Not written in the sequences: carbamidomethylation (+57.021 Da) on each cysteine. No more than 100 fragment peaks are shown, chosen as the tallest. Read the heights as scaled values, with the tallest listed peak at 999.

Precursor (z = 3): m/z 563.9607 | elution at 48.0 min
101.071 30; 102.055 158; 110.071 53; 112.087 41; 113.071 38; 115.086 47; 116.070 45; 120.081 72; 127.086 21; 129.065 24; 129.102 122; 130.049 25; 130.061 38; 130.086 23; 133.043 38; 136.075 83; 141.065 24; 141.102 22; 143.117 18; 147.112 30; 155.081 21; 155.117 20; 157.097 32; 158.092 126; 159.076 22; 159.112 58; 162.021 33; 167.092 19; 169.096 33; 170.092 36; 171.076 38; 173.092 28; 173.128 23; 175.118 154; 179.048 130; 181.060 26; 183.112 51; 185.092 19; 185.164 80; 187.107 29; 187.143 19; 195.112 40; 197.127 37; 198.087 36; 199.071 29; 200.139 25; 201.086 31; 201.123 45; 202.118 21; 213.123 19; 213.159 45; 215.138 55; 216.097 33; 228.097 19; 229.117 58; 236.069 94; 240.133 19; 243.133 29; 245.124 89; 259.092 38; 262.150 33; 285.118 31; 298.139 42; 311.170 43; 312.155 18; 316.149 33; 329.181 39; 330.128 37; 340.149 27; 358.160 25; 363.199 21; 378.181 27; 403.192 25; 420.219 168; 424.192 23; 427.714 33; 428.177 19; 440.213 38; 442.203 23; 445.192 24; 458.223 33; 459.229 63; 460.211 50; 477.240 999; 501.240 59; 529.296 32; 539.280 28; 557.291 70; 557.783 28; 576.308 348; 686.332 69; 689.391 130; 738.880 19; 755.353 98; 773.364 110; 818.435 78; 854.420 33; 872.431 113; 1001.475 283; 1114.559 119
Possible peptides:
1) KAEEVESVELVGGTSR: almost certain
Molecular formula: C70H120N20O28
Monoisotopic mass: 1688.8581 Da
Precursor error: +1.3 ppm
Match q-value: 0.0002
Source protein: BMA-HSP-110 (bma-hsp-110, A0A0K0IYH1)
Protein positions: 333-348
Species: Brugia malayi
Order taken from the database: K1-A2
Fragment matches: 102.055 (immonium E); 112.087 (immonium R-NH3); 129.102 (int. VG-CO); 141.065 (int. GT-H2O); 157.097 (int. VG); 158.092 (y1-NH3); 159.076 (int. GT); 159.112 (int. SV-CO); 169.096 (int. SV-H2O); 173.092 (int. AE-CO); 175.118 (y1); 183.112 (b2-NH3); 185.164 (int. LV-CO); 187.107 (int. SV); 198.087 (int. GGT-H2O); 200.139 (b2); 201.086 (int. AE); 201.123 (int. EV-CO); 213.159 (int. LV); 215.138 (int. EL-CO); 216.097 (int. GGT); 229.117 (int. EV); 243.133 (int. EL); 245.124 (y2-NH3); 259.092 (int. EE); 262.150 (y2); 298.139 (int. VES-H2O); 311.170 (b3-H2O); 312.155 (b3-NH3); 316.149 (int. VES); 329.181 (b3); 330.128 (int. AEE); 340.149 (int. EEV-H2O); 358.160 (int. EEV); 363.199 (y3); 378.181 (b7-H2O²⁺); 403.192 (y4-NH3); 420.219 (y4); 427.714 (b8-H2O²⁺); 440.213 (b4-H2O); 445.192 (int. EVES); 458.223 (b4); 459.229 (y5-H2O); 460.211 (y5-NH3); 477.240 (y5); 501.240 (b9²⁺); 529.296 (a5); 539.280 (b5-H2O); 557.291 (b5); 557.783 (b10²⁺); 576.308 (y6); 686.332 (b6); 689.391 (y7); 755.353 (b7-H2O); 773.364 (b7); 818.435 (y8); 854.420 (b8-H2O); 872.431 (b8); 1001.475 (b9); 1114.559 (b10)

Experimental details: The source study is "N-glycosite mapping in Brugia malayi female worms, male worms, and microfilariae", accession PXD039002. The sample was taken from Brugia malayi. Conditions of this sample: material: microfilariae; time: microfilariae; treatment: PNGase F deglycosylation in 18O water; extract: total tryptic peptides (no enrichment). Digestion was done with trypsin. Fragmentation was carried out by HCD, with Q Exactive as the instrument.